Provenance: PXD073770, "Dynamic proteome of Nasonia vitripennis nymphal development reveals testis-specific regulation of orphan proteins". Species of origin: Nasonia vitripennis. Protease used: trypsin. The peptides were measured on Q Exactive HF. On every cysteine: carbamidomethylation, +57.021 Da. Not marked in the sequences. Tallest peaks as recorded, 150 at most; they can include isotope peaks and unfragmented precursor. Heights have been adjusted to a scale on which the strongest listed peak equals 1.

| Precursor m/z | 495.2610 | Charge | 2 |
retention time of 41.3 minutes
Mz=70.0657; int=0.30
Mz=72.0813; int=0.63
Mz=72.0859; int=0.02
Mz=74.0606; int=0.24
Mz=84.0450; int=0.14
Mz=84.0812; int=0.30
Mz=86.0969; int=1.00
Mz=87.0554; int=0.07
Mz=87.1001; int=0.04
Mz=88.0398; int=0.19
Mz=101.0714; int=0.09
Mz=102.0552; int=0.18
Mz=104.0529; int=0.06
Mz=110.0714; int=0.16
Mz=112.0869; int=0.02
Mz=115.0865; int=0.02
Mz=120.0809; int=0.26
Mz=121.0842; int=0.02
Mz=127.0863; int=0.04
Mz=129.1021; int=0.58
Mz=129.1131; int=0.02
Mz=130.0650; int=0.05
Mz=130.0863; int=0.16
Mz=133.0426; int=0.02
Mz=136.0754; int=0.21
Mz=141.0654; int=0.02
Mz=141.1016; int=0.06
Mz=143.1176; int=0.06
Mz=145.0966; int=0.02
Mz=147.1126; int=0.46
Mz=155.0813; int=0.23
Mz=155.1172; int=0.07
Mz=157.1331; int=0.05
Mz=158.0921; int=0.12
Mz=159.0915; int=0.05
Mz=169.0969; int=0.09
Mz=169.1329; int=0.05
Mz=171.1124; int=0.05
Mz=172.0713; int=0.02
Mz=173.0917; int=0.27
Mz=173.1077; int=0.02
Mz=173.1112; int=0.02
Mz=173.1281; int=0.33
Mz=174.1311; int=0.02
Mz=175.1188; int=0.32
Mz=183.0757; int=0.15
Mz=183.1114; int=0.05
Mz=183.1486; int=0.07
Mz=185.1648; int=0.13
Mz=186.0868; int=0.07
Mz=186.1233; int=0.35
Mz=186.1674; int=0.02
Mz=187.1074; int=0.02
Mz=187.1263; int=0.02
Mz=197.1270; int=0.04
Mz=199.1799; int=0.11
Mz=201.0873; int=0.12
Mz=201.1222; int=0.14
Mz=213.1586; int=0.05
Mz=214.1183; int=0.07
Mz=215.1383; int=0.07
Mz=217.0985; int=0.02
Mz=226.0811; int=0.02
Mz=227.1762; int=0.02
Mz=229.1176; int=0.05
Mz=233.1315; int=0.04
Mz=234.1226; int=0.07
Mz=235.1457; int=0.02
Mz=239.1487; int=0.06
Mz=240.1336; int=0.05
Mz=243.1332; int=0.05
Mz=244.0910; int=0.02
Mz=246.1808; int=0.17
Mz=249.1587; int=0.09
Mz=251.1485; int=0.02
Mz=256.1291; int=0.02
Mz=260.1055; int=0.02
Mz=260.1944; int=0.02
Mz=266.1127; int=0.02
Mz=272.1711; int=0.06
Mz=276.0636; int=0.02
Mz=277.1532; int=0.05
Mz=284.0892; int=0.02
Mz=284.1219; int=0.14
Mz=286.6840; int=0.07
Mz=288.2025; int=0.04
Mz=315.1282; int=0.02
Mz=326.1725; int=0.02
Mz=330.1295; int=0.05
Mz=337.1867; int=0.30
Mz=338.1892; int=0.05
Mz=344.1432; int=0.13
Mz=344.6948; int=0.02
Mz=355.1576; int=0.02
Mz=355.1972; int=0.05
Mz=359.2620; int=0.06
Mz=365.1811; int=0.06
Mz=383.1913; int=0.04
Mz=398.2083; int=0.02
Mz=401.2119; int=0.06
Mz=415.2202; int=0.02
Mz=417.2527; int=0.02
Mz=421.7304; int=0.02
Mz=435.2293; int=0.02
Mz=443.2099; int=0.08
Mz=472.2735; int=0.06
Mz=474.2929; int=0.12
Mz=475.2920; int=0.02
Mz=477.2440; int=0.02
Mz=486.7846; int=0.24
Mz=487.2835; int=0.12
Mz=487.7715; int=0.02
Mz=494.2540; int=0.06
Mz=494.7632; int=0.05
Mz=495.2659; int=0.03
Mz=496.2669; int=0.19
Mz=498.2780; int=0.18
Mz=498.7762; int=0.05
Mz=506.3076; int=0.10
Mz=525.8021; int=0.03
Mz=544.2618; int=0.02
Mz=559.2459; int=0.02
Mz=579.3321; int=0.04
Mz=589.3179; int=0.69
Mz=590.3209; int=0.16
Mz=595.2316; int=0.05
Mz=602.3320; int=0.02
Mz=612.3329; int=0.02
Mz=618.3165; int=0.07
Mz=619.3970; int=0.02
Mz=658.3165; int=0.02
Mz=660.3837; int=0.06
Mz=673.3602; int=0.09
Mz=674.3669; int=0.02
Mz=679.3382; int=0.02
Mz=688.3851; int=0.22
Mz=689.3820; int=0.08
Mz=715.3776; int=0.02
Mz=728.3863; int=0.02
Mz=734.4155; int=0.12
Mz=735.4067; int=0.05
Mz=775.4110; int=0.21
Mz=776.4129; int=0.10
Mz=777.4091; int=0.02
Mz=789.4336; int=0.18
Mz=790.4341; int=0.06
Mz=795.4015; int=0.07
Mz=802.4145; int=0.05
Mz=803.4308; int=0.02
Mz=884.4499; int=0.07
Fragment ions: 147.11 y1 +K, 246.18 y2 +V, 359.26 y3 +L, 474.29 y4 +D, 589.32 y5 +D, 688.39 y6 +V, 344.69 y6^2+, 789.43 y7 +T, 201.09 b2 +EA, 129.10 y1-H2O, 130.09 y1-NH3, 421.73 y8-H2O^2+, 183.08 b2-H2O, 284.12 b3-H2O, 383.19 b4-H2O, 102.06 a1, 173.09 a2, 330.13 internal VDD, 344.14 internal DDL, 443.21 internal VDDL, 72.08 V immonium, 74.06 T immonium, 84.05 E-H2O immonium, 84.08 K-NH3 immonium, 86.10 L/I immonium, 88.04 D immonium, 87.10 L/I immonium iso1, 475.29 y4 iso1, 590.32 y5 iso1, 689.38 y6 iso1, 790.43 y7 iso1
Peptide: EATVDDLVK, near certain, 99%
Elemental formula: C42H72N10O17
Theoretical neutral mass: 988.5077 Da
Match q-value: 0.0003
Protein: DNA damage-binding protein 1 (A0A7M7LMT6)
Position in protein: 1123-1131
Observed mass: 988.507 Da
Order not fixed by the main ion series: E1-A2